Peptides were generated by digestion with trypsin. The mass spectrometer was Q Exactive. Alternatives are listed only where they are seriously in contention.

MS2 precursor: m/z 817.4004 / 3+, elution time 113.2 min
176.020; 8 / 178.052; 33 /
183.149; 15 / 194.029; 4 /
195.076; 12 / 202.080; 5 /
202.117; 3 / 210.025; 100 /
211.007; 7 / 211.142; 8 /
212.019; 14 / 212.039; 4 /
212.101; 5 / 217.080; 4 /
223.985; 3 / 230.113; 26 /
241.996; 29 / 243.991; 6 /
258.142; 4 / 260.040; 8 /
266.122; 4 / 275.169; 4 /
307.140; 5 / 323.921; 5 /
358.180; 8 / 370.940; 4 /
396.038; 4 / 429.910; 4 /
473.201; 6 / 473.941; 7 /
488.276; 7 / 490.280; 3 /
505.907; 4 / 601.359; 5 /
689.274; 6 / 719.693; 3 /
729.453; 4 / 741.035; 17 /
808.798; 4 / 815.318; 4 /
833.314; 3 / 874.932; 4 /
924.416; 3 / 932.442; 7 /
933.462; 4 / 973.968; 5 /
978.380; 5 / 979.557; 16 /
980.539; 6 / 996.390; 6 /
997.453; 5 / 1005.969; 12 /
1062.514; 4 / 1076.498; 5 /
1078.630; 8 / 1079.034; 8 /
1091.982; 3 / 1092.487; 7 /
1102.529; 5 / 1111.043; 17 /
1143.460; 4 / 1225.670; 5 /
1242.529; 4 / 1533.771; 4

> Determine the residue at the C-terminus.
It is lysine (K).

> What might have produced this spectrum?
  TQPIM[Oxidation]DTDGSYFVYSKLNVQK | 99%

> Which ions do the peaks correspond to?
y2 at 275.169, y4 at 488.276, y5 at 601.359, y6 at 729.453, y8 at 979.557, y8++ at 490.280, y9 at 1078.630, y10 at 1225.670, y15++ at 874.932, y16++ at 932.442, y17++ at 1005.969, y18++ at 1062.514, y19++ at 1111.043, b2 at 230.113, y2-NH3 at 258.142, y17-CH4SO++ at 973.968, y17-NH3++ at 997.453, y19-CH4SO++ at 1079.034, y19-NH3++ at 1102.529, b2-H2O at 212.101, a2 at 202.117, internal PIM[Oxidation]D at 473.201, internal PIM[Oxidation]DTD at 689.274

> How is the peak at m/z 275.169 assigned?
The ion y2 gives the peak at m/z 275.169; it corresponds to the last 2 residues (QK), charge 1+.

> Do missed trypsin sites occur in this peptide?
The count is 1, after K16.

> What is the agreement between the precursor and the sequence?
Theory gives m/z 817.4018; the error is then -1.7 ppm.

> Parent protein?
Anti-H5N1 hemagglutinin monoclonal anitbody H5M9 heavy chain (U5LP42, Mus musculus), residues 410 to 430; it is shared, with other genes numbering 3.